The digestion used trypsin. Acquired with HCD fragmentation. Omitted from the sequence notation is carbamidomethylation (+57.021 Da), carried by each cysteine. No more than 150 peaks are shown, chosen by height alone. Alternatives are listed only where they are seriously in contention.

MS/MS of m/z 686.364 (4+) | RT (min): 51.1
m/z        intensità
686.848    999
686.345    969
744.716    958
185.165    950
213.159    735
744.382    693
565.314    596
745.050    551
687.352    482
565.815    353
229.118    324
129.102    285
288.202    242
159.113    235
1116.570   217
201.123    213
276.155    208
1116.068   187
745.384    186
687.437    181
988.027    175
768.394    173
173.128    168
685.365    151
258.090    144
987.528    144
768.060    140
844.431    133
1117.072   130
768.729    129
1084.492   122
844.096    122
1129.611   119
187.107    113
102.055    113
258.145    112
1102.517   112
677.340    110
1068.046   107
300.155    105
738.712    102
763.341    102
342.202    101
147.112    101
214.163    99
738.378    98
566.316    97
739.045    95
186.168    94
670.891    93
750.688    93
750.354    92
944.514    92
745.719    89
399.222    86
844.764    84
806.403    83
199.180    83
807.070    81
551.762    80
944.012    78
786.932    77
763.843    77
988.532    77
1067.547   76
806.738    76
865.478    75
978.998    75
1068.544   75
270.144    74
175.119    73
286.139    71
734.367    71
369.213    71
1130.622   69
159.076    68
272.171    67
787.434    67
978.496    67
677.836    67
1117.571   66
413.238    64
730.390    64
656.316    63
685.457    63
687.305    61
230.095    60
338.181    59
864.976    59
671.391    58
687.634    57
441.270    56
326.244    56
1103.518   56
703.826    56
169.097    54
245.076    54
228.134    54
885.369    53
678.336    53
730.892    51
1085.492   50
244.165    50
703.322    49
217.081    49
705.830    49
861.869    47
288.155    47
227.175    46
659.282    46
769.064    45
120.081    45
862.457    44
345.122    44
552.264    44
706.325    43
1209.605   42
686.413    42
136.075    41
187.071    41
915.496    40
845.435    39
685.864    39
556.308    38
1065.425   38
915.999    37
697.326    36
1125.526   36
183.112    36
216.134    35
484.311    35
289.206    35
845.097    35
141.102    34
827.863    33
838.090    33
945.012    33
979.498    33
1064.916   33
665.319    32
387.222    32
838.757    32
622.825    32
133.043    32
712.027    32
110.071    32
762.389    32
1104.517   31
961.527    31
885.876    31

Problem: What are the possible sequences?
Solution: VLLDAPCSGTGVISKDPAVKTNKDEK, probability 99%

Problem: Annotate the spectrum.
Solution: 147.112 -> y1, 276.155 -> y2, 734.367 -> y6, 862.457 -> y7, 288.155 -> y7+++, 961.527 -> y8, 1129.611 -> y10, 565.314 -> y10++, 622.825 -> y11++, 730.390 -> y13++, 786.932 -> y14++, 864.976 -> y16++, 915.496 -> y17++, 944.012 -> y18++, 987.528 -> y19++, 1067.547 -> y20++, 712.027 -> y20+++, 1116.068 -> y21++, 744.382 -> y21+++, 768.060 -> y22+++, 806.403 -> y23+++, 844.096 -> y24+++, 213.159 -> b2, 326.244 -> b3, 441.270 -> b4, 129.102 -> y1-H2O, 258.145 -> y2-H2O, 556.308 -> y10-H2O++, 185.165 -> a2, 141.102 -> AP-CO internal, 159.076 -> GT internal, 169.097 -> AP internal, 173.128 -> IS-CO internal, 183.112 -> IS-H2O internal, 187.071 -> DA internal, 199.180 -> LL-CO internal, 201.123 -> IS internal, 216.134 -> SK internal, 217.081 -> DE-CO internal, 227.175 -> LL internal, 229.118 -> LD internal, 230.095 -> PC-CO internal, 245.076 -> DE internal, 258.090 -> PC internal, 300.155 -> LDA internal, 342.202 -> LLD internal, 345.122 -> PCS internal, 413.238 -> LLDA internal, 102.055 -> immonium E, 133.043 -> immonium C(cam), 186.168 -> a2 iso1, 214.163 -> b2 iso1, 565.815 -> y10++ iso1, 566.316 -> y10++ iso2, 730.892 -> y13++ iso1, 744.716 -> y21+++ iso1, 745.050 -> y21+++ iso2, 745.384 -> y21+++ iso3, 768.394 -> y22+++ iso1, 768.729 -> y22+++ iso2, 769.064 -> y22+++ iso3, 787.434 -> y14++ iso1, 806.738 -> y23+++ iso1, 807.070 -> y23+++ iso2, 844.431 -> y24+++ iso1, 844.764 -> y24+++ iso2, 845.097 -> y24+++ iso3, 865.478 -> y16++ iso1, 915.999 -> y17++ iso1, 944.514 -> y18++ iso1, 945.012 -> y18++ iso2, 988.027 -> y19++ iso1, 988.532 -> y19++ iso2, 1068.046 -> y20++ iso1, 1068.544 -> y20++ iso2, 1116.570 -> y21++ iso1, 1117.072 -> y21++ iso2, 1117.571 -> y21++ iso3, 1130.622 -> y10 iso1

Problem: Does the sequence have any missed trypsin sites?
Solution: The chain stayed uncut after K15, K20 and K23, which makes 3.

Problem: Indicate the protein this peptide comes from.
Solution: 28S rRNA (cytosine(4447)-C(5))-methyltransferase (NOP2, P46087), residues 457 to 482.